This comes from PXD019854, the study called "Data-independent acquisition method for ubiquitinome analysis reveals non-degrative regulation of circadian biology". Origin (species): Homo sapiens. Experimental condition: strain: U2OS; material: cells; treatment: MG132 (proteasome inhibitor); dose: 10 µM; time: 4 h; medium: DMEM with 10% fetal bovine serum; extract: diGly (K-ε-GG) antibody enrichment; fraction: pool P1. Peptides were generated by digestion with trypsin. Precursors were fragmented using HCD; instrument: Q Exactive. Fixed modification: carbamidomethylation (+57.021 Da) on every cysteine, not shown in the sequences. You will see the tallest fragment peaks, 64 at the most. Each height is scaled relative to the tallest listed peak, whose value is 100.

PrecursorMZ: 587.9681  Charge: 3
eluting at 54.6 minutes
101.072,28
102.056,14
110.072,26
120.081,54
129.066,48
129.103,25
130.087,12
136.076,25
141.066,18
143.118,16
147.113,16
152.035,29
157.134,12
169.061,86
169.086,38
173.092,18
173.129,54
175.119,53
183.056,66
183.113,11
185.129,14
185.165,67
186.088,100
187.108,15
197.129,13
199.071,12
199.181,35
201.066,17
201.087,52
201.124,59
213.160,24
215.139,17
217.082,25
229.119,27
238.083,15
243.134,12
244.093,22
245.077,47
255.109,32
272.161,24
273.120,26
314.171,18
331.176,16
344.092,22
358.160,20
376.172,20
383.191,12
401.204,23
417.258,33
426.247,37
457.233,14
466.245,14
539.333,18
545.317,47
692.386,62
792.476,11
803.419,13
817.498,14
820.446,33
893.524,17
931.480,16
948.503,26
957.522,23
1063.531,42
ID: GQSLAEIDQQFQK[+114.0429]R
Est. probability: 99%
Modifications: a diglycine remnant of ubiquitin on K13
Elemental formula: C74H120N24O26
Precursor error: +1.1 ppm
Intensity explained: 41%
Backbone bonds with an ion: 9 of 13
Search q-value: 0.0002
From protein: Solute carrier family 2, facilitated glucose transporter member 10 (SLC2A10, O95528)
Location: 502-515
Taxon: Homo sapiens
Order not shown by the fragments: G1-Q2, L4-I7
Ions assigned:
- 175.119: y1
- 417.258: y2
- 545.317: y3
- 692.386: y4
- 820.446: y5
- 948.503: y6
- 1063.531: y7
- 186.088: b2
- 273.120: b3
- 803.419: y5-17
- 931.480: y6-17
- 466.245: y6-17^2+
- 169.061: b2-17
- 255.109: b3-18
- 272.161: internal-SLA
- 314.171: internal-LAE
- 358.160: internal-EID
- 401.204: internal-SLAE
- 101.072: imm Q
- 102.056: imm E
- 120.081: imm F